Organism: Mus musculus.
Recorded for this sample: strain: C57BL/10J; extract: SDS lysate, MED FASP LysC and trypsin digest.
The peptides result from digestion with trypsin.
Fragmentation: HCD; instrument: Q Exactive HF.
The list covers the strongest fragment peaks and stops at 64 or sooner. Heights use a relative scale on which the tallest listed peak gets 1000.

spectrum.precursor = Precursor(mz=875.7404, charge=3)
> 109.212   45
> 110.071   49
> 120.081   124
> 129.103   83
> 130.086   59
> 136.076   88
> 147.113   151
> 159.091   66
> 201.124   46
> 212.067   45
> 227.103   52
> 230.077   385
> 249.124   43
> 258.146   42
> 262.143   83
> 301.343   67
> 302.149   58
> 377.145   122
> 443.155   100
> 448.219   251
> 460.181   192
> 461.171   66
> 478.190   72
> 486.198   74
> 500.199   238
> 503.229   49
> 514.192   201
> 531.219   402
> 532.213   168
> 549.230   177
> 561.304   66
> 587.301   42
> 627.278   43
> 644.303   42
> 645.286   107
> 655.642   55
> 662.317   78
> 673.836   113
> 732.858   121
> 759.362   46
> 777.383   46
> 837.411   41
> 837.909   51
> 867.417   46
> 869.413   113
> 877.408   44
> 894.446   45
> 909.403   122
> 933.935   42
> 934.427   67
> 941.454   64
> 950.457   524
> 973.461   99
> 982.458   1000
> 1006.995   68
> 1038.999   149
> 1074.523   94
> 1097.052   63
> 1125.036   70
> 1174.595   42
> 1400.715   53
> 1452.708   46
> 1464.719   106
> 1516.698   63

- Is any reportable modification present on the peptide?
  Affirmative: deamidation on N11 and oxidation on M17.

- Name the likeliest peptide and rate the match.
  1. DNFTAIPEGTN(+0.98)GVEERM(+15.99)SVIWDK	0.95

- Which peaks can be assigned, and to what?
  {"immonium F": 120.081, "y1-H2O+": 129.103, "y1-NH3+": 130.086, "y1+": 147.113, "immonium W": 159.091, "b2-H2O+": 212.067, "internal PE": 227.103, "b2+": 230.077, "internal FT": 249.124, "y2+": 262.143, "b3+": 377.145, "y3+": 448.219, "b4-H2O+": 460.181, "b4-NH3+": 461.171, "b4+": 478.190, "internal PEGTN(+0.98)": 500.199, "b5-H2O+": 531.219, "b5-NH3+": 532.213, "b5+": 549.230, "y4+": 561.304, "b6-H2O+": 644.303, "b6-NH3+": 645.286, "b6+": 662.317, "y12++": 732.858, "b7+": 759.362, "y15-CH4SO++": 837.411, "y15-CH4SO++ iso1": 837.909, "y15++": 869.413, "y7-NH3+": 877.408, "y7+": 894.446, "y16++": 933.935, "y17-CH4SO++": 950.457, "y17-H2O++": 973.461, "y17++": 982.458, "y18-CH4SO++": 1006.995, "y18++": 1038.999, "y19++": 1074.523, "y20++": 1125.036, "y12-CH4SO+": 1400.715, "y12+": 1464.719}